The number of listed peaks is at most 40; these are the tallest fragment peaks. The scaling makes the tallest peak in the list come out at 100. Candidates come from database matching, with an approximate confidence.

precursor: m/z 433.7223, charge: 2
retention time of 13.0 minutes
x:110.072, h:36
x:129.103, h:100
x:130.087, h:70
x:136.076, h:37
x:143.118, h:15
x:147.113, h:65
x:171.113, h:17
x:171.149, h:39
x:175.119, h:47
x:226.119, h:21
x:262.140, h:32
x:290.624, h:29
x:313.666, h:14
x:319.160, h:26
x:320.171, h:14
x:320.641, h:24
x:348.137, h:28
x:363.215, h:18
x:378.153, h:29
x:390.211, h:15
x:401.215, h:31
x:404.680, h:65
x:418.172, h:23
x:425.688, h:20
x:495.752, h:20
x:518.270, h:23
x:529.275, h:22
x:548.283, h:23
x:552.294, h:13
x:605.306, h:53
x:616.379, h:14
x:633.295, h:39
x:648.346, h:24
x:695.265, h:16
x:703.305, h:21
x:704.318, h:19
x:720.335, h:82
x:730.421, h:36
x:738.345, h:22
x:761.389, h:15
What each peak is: y1-H2O at 129.103, b6 at 720.335, y1-NH3 at 130.087, y1 at 147.113, b5 at 605.306, immonium Y at 136.076, y2 at 262.140, y3 at 319.160, b3-NH3 at 418.172, b4 at 548.283, b6-NH3 at 703.305, b2 at 320.171
Peptide call: RYDIGDK
ID confidence: very strong, 98%
PTMs: none; Elemental formula: C37H59N11O13; Monoisotopic mass: 865.4294 Da; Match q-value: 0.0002; Precursor neutral mass: 865.430 Da; Residues the ladder does not order: R1-Y2, D3-I4
Another precursor seems to contribute: VVLGATKDQGGTR, 3+, precursor 434.58. Ions: y1 at 175.119, y4 at 390.211, y5 at 518.270, y6 at 633.295, y7 at 761.389

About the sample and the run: Sample source (organism): Moorella thermoacetica ATCC 39073. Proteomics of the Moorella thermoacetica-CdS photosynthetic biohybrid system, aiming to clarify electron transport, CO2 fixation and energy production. Sample details: strain: ATCC 39073. Digestion of the proteins employed trypsin. Instrument used: Orbitrap Fusion Lumos. Fragmentation used: HCD.